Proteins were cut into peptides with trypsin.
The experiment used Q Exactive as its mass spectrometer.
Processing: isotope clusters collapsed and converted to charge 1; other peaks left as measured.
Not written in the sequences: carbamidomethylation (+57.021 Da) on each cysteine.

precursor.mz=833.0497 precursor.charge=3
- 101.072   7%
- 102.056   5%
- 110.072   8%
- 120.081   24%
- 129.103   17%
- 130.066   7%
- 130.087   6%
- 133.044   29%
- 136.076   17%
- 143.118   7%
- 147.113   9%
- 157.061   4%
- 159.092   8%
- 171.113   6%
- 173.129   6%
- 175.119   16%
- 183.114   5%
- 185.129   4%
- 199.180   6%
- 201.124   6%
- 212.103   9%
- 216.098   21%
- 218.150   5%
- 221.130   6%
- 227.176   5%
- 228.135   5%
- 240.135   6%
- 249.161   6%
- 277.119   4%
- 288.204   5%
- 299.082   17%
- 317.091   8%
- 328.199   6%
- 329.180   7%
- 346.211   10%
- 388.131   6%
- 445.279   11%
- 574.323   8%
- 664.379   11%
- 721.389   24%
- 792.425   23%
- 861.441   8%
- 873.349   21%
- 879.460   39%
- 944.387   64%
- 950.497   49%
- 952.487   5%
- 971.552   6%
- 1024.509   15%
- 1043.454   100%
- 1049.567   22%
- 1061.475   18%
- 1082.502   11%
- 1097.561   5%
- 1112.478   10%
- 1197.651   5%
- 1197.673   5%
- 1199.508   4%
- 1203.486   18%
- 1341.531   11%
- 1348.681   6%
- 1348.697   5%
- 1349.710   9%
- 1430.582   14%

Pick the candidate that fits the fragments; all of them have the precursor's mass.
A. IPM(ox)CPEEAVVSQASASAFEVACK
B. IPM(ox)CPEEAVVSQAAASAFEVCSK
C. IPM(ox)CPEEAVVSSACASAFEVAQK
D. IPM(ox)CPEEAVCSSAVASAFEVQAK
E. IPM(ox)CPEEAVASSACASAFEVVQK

D fits best. Matched fragment ions of the b and y series: 4 for A, 4 for B, 11 for C, 14 for D and 4 for E.

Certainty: very high, 99%
Assignments: 147.113 y1, 218.150 y2, 346.211 y3, 445.279 y4, 574.323 y5, 721.389 y6, 792.425 y7, 879.460 y8, 950.497 y9, 1049.567 y10, 873.349 b7, 944.387 b8, 1043.454 b9, 1203.486 b10, 129.103 y1-H2O, 130.087 y1-NH3, 201.124 y2-NH3, 328.199 y3-H2O, 329.180 y3-NH3, 861.441 y8-H2O, 1061.475 y20-H2O^2, 1430.582 b13-H2O, 143.118 internal-AV-CO, 171.113 internal-AV, 228.135 internal-VQ, 277.119 internal-FE, 101.072 imm. Q, 102.056 imm. E, 120.081 imm. F, 133.044 imm. C(cam)